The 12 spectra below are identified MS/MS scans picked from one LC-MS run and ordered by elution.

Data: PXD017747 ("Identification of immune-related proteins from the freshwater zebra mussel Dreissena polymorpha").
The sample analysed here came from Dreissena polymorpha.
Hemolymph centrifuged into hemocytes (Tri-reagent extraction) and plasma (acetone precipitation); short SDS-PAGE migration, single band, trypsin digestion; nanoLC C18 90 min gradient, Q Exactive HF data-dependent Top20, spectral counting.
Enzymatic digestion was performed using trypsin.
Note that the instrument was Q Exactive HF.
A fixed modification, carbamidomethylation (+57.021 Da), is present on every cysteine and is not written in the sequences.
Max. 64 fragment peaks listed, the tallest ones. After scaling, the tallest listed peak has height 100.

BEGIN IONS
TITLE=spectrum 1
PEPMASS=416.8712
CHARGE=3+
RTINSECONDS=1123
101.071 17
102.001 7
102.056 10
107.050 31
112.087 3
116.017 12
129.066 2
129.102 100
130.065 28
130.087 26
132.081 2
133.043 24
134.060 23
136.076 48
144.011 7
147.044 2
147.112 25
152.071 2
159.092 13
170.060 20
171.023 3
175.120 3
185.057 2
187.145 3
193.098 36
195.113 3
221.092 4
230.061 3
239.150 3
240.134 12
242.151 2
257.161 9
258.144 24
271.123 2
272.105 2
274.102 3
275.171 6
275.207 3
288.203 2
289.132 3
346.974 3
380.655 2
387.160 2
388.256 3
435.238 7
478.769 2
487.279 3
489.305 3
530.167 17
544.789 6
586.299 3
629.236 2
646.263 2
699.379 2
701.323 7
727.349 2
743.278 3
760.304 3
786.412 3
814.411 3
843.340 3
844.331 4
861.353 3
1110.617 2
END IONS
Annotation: 147.112 = y1, 275.171 = y2, 388.256 = y3, 489.305 = y4, 487.279 = y8++, 544.789 = y9++, 274.102 = b4++, 646.263 = b5, 760.304 = b6, 380.655 = b6++, 861.353 = b7, 129.102 = y1-H2O, 130.087 = y1-NH3, 257.161 = y2-H2O, 258.144 = y2-NH3, 478.769 = y8-NH3++, 530.167 = b4-NH3, 629.236 = b5-NH3, 743.278 = b6-NH3, 843.340 = b7-H2O, 844.331 = b7-NH3, 133.043 = a1, 387.160 = int DDR, 101.071 = Imm-Q, 112.087 = Imm-R-NH3
Possible sequences:
1) CDDRVNTLQK (confidence 0.99)
Modifications: only the fixed ones
Formula: C49H85N17O19S
Observed mass: 1247.592 Da

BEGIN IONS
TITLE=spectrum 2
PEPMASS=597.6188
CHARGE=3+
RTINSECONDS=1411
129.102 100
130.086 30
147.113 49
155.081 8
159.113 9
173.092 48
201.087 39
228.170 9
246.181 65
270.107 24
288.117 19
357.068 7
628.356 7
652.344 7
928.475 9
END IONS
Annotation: 147.113 = y1, 246.181 = y2, 201.087 = b2, 288.117 = b3, 928.475 = b9, 129.102 = y1-H2O, 130.086 = y1-NH3, 228.170 = y2-H2O, 652.344 = y6-CH4SO, 270.107 = b3-H2O, 173.092 = a2
Possible sequences:
1) AESVKINDAM(ox)HAM(ox)DVK (confidence 0.90)
Modifications: oxidation on M10 and oxidation on M13
Formula: C73H123N21O27S2
Source protein: C1q domain-containing protein (DPMN_192709, A0A9D4BFD0)
Residues: 70-85
Taxon: Dreissena polymorpha
Observed mass: 1789.835 Da

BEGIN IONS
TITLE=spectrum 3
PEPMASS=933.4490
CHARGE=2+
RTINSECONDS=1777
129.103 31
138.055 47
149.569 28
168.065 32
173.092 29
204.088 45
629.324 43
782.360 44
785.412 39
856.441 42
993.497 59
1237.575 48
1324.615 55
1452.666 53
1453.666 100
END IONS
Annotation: 785.412 = y7, 856.441 = y8, 993.497 = y9, 1324.615 = y12, 1452.666 = y14, 173.092 = b2, 629.324 = b7, 1237.575 = b13, 782.360 = y15-NH3++
Possible sequences:
1) TAIQGASEDHAGVHMVSR (confidence 0.90)
Modifications: none
Formula: C76H124N26O27S
Observed mass: 1864.883 Da

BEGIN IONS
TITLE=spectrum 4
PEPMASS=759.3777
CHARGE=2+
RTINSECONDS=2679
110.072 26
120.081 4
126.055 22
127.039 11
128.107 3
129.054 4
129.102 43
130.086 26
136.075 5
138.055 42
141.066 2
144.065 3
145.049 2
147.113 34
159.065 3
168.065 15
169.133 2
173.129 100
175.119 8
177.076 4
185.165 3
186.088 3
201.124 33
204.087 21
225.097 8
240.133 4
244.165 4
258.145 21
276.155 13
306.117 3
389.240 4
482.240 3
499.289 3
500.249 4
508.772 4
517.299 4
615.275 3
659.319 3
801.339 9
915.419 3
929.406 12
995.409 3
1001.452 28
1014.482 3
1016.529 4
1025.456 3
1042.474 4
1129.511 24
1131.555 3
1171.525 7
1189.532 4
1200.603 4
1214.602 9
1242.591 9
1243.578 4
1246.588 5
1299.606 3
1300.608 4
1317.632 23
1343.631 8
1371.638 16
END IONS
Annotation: 147.113 = y1, 276.155 = y2, 389.240 = y3, 517.299 = y4, 1016.529 = y8, 508.772 = y8++, 1131.555 = y9, 1246.588 = y10, 1317.632 = y11, 659.319 = y11++, 201.124 = b2, 1001.452 = b9, 1129.511 = b10, 1242.591 = b11, 1371.638 = b12, 129.102 = y1-H2O, 130.086 = y1-NH3, 258.145 = y2-H2O, 499.289 = y4-H2O, 1299.606 = y11-H2O, 1300.608 = y11-NH3, 173.129 = a2, 244.165 = a3, 1214.602 = a11, 500.249 = int DDRI
Possible sequences:
1) SIADDDRIDQLEK (confidence 0.99)
Modifications: none
Formula: C62H104N18O26
Source protein: Tropomyosin (DPMN_114642, A0A9D4QRY0)
Residues: 134-146
Taxon: Dreissena polymorpha
Observed mass: 1516.741 Da

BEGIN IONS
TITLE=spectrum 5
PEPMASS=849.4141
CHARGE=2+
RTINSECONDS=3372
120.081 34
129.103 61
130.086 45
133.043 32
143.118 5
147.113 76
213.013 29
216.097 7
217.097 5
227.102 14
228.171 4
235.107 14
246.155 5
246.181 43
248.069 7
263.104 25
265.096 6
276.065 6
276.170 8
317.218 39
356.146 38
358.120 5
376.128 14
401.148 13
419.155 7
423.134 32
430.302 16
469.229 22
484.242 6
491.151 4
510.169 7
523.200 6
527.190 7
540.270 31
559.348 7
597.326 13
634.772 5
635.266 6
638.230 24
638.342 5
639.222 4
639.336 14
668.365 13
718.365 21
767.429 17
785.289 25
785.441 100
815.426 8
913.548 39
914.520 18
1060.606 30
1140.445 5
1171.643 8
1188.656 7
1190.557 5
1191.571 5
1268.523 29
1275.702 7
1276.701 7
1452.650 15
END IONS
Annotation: 147.113 = y1, 246.181 = y2, 317.218 = y3, 430.302 = y4, 559.348 = y5, 785.441 = y7, 913.548 = y8, 1060.606 = y9, 1188.656 = y10, 1275.702 = y11, 638.342 = y11++, 718.365 = y12++, 263.104 = b2, 423.134 = b3, 510.169 = b4, 638.230 = b5, 785.289 = b6, 1268.523 = b10, 634.772 = b10++, 1452.650 = b12, 129.103 = y1-H2O, 130.086 = y1-NH3, 228.171 = y2-H2O, 767.429 = y7-H2O, 1171.643 = y10-NH3, 235.107 = a2, 216.097 = int SQ, 227.102 = int PE, 248.069 = int CS, 276.065 = int DC, 276.170 = int FK, 356.146 = int PEE, 358.120 = int CSQ-H2O, 376.128 = int CSQ, 469.229 = int PEEI, 484.242 = int KPEE, 523.200 = int CSQF, 540.270 = int PEEIA, 639.336 = int PEEIAV, 120.081 = Imm-F, 133.043 = Imm-C(cam), 1276.701 = y11 isotope
Possible sequences:
1) FDCSQFKPEEIAVK (confidence 0.99)
Modifications: only the fixed ones
Formula: C76H116N18O24S
Source protein: SHSP domain-containing protein (DPMN_013538, A0A9D4S2L9)
Residues: 87-100
Taxon: Dreissena polymorpha
Observed mass: 1696.814 Da

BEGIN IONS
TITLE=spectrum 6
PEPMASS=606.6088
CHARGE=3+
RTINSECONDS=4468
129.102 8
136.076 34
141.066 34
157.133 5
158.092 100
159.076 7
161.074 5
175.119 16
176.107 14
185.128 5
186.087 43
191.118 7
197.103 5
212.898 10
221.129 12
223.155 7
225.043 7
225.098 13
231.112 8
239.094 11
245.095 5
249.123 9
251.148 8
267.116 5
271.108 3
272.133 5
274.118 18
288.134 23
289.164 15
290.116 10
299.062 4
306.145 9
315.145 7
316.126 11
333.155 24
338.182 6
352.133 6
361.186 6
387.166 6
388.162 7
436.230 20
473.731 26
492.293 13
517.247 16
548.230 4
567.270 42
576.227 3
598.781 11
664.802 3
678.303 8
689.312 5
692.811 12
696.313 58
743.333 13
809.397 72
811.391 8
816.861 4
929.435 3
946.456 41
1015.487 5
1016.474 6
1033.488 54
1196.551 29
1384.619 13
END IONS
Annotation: 175.119 = y1, 289.164 = y3, 436.230 = y4, 567.270 = y5, 696.313 = y6, 809.397 = y7, 946.456 = y8, 473.731 = y8++, 1033.488 = y9, 517.247 = y9++, 1196.551 = y10, 598.781 = y10++, 1384.619 = y12, 692.811 = y12++, 743.333 = y13++, 816.861 = y14++, 186.087 = b2, 333.155 = b3, 272.133 = y3-NH3, 678.303 = y6-H2O, 929.435 = y8-NH3, 1015.487 = y9-H2O, 315.145 = b3-H2O, 316.126 = b3-NH3, 158.092 = a2, 141.066 = int TG-H2O, 159.076 = int TG, 197.103 = int SH-CO, 221.129 = int FT-CO, 223.155 = int HL-CO, 225.098 = int SH, 231.112 = int FT-H2O, 249.123 = int FT, 251.148 = int HL, 288.134 = int FTG-H2O, 290.116 = int TGM, 306.145 = int FTG, 338.182 = int SHL, 352.133 = int GMY, 388.162 = int YSH, 136.076 = Imm-Y
Possible sequences:
1) NAFTGMYSHLEMFGGR (confidence 0.99)
Modifications: none
Formula: C80H116N22O23S2
Source protein: Choice-of-anchor I domain-containing protein (DPMN_115196, A0A9D4KM07)
Residues: 390-405
Taxon: Dreissena polymorpha
Observed mass: 1816.805 Da

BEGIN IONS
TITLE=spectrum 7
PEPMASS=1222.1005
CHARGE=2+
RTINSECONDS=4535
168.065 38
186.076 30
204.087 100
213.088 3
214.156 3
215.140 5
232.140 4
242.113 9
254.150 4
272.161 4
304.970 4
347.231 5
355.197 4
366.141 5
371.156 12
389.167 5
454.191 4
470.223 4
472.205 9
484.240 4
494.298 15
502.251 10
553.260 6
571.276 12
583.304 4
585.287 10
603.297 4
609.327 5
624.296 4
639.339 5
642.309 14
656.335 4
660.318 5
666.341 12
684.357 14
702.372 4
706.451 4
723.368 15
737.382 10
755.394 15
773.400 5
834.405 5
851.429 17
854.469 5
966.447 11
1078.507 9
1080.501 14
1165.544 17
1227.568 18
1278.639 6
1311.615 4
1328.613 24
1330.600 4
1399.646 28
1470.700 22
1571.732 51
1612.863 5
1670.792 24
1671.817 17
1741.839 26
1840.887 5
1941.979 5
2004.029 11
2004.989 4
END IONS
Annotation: 347.231 = y3, 494.298 = y4, 609.327 = y5, 723.368 = y6, 851.429 = y7, 966.447 = y8, 1080.501 = y9, 1227.568 = y10, 1328.613 = y11, 1399.646 = y12, 1470.700 = y13, 1571.732 = y14, 1670.792 = y15, 1741.839 = y16, 1840.887 = y17, 1941.979 = y18, 1165.544 = y22++, 215.140 = b2, 272.161 = b3, 502.251 = b5, 603.297 = b6, 702.372 = b7, 773.400 = b8, 834.405 = y7-NH3, 254.150 = b3-H2O, 355.197 = b4-H2O, 484.240 = b5-H2O, 585.287 = b6-H2O, 684.357 = b7-H2O, 755.394 = b8-H2O, 854.469 = b9-H2O, 389.167 = int TGTE
Possible sequences:
1) LTGTETVAVTAATFNDQNDFTVK (confidence 0.99)
Modifications: none
Formula: C106H167N27O39
Source protein: Alpha-2-macroglobulin bait region domain-containing protein (DPMN_036569, A0A9D4MBR8)
Residues: 62-84
Taxon: Dreissena polymorpha
Observed mass: 2442.186 Da

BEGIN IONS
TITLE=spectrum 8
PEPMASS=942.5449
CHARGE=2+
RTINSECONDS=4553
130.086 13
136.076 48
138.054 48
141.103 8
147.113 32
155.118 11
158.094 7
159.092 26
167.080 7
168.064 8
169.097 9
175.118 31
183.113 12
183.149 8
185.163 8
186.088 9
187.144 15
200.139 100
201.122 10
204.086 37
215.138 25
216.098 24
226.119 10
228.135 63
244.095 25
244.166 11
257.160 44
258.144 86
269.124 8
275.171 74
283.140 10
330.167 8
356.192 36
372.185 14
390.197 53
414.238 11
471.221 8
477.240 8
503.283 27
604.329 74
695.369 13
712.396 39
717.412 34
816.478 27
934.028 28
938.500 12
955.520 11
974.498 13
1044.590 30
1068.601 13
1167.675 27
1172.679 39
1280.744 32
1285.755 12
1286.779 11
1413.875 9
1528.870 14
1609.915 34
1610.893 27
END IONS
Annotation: 147.113 = y1, 275.171 = y2, 390.197 = y3, 503.283 = y4, 604.329 = y5, 717.412 = y6, 816.478 = y7, 1044.590 = y9, 1172.679 = y10, 1285.755 = y11, 1413.875 = y12, 1528.870 = y13, 228.135 = b2, 356.192 = b3, 471.221 = b4, 712.396 = b6, 955.520 = b8, 1068.601 = b9, 1167.675 = b10, 1280.744 = b11, 1609.915 = b14, 130.086 = y1-NH3, 257.160 = y2-H2O, 258.144 = y2-NH3, 372.185 = y3-H2O, 695.369 = b6-NH3, 938.500 = b8-NH3, 200.139 = a2, 934.028 = prec-NH3++, 187.144 = int IT-CO, 215.138 = int IT, 216.098 = int QD-CO, 244.095 = int QD, 330.167 = int TLD
Possible sequences:
1) NIQDKLKDIVITLDQK (confidence 0.99)
Modifications: none
Formula: C83H146N22O27
Source protein: VWFD domain-containing protein (DPMN_105036, A0A9D4H8U5)
Residues: 1643-1658
Taxon: Dreissena polymorpha
Observed mass: 1883.075 Da

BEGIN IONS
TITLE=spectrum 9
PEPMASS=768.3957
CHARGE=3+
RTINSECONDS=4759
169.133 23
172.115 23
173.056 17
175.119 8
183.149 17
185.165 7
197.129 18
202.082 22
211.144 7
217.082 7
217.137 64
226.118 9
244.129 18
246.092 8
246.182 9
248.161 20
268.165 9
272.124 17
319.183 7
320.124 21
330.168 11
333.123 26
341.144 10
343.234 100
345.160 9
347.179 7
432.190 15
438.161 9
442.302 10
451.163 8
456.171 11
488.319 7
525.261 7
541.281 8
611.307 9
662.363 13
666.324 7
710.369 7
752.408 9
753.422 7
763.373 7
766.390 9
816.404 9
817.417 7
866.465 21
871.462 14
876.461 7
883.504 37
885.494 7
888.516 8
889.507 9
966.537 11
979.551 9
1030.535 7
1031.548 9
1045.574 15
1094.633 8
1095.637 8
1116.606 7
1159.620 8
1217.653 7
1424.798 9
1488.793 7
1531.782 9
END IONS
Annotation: 246.182 = y2, 343.234 = y3, 442.302 = y4, 883.504 = y8, 1030.535 = y9, 173.056 = b2, 272.124 = b3, 966.537 = y9-CH4SO, 1094.633 = y10-CH4SO, 341.144 = b4-H2O, 456.171 = b5-NH3, 244.129 = a3, 330.168 = int ISE, 333.123 = int SNM, 345.160 = int NMV, 432.190 = int VSNM, 541.281 = int PTGWV, 1095.637 = y10-CH4SO isotope
Possible sequences:
1) DGVSNMVISEIKM(ox)PTGWVPVK (confidence 0.90)
Modifications: oxidation on M13
Formula: C102H167N25O31S2
Source protein: Uncharacterized protein (DPMN_108189, A0A9D4QKP6)
Residues: 733-753
Taxon: Dreissena polymorpha
Observed mass: 2302.165 Da

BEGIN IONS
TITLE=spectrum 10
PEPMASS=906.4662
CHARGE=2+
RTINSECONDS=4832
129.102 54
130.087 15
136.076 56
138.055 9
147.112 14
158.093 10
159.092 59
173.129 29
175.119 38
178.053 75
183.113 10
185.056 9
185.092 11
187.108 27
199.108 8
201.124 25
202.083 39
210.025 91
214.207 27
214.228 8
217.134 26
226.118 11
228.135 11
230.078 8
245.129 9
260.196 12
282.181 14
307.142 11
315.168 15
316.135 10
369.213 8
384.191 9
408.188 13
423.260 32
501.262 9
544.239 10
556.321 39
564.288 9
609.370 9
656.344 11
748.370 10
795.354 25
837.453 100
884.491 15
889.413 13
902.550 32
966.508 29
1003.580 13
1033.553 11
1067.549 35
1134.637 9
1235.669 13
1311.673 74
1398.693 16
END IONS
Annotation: 147.112 = y1, 260.196 = y2, 423.260 = y3, 609.370 = y5, 837.453 = y7, 966.508 = y8, 1067.549 = y9, 1311.673 = y11, 656.344 = y11++, 1398.693 = y12, 187.108 = b2, 501.262 = b5, 129.102 = y1-H2O, 130.087 = y1-NH3, 748.370 = y13-NH3++, 282.181 = b3-H2O, 315.168 = int SLN, 316.135 = int PMS, 136.076 = Imm-Y
Possible sequences:
1) VSLNSPFTEPMSVYLK (confidence 0.99)
Modifications: none
Formula: C83H130N18O25S
Source protein: VWFD domain-containing protein (DPMN_057009, A0A9D4HU52)
Residues: 1284-1299
Taxon: Dreissena polymorpha
Observed mass: 1810.918 Da

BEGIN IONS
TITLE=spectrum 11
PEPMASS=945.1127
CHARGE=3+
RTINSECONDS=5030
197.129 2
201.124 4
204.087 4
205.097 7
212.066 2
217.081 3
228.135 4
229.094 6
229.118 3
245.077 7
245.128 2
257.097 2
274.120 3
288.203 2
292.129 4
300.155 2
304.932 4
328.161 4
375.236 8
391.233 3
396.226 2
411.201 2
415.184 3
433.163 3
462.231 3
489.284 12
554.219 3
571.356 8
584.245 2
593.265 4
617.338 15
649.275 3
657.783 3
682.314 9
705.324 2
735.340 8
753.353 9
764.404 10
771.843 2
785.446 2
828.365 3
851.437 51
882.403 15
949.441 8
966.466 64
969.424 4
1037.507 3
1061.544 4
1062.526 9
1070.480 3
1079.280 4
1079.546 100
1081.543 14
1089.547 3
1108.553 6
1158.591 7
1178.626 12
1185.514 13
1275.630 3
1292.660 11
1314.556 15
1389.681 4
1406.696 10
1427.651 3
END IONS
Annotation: 288.203 = y2, 375.236 = y3, 489.284 = y4, 617.338 = y5, 764.404 = y6, 851.437 = y7, 966.466 = y8, 1079.546 = y9, 1178.626 = y10, 1292.660 = y11, 1406.696 = y12, 205.097 = b2, 292.129 = b3, 554.219 = b5, 682.314 = b6, 753.353 = b7, 882.403 = b8, 969.424 = b9, 1070.480 = b10, 1185.514 = b11, 593.265 = b11++, 1314.556 = b12, 657.783 = b12++, 1427.651 = b13, 828.365 = b15++, 949.441 = y8-NH3, 1061.544 = y9-H2O, 1062.526 = y9-NH3, 1275.630 = y11-NH3, 1389.681 = y12-NH3, 274.120 = b3-H2O, 735.340 = b7-H2O, 584.245 = b11-H2O++, 649.275 = b12-NH3++, 705.324 = b13-H2O++, 201.124 = int SL, 217.081 = int ES, 228.135 = int LN, 229.094 = int NN, 229.118 = int LD, 245.077 = int DE, 328.161 = int NNV
Possible sequences:
1) FGSFDKAESTDELNNVLDSFQNSLR (confidence 0.99)
Modifications: none
Formula: C122H185N33O45
Source protein: Uncharacterized protein (DPMN_166869, A0A9D4IUJ2)
Residues: 94-118
Taxon: Dreissena polymorpha
Observed mass: 2832.316 Da

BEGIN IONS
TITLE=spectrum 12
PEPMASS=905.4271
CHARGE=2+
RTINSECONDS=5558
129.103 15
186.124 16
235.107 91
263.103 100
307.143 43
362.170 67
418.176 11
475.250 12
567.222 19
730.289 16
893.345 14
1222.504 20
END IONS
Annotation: 307.143 = y2, 567.222 = y4, 730.289 = y5, 893.345 = y6, 1222.504 = y9, 263.103 = b2, 362.170 = b3, 475.250 = b4, 129.103 = y1-H2O, 418.176 = y3-H2O, 235.107 = a2
Possible sequences:
1) DFVLLDTLYYMECK (confidence 0.99)
Modifications: only the fixed ones
Formula: C83H124N16O25S2
Observed mass: 1808.840 Da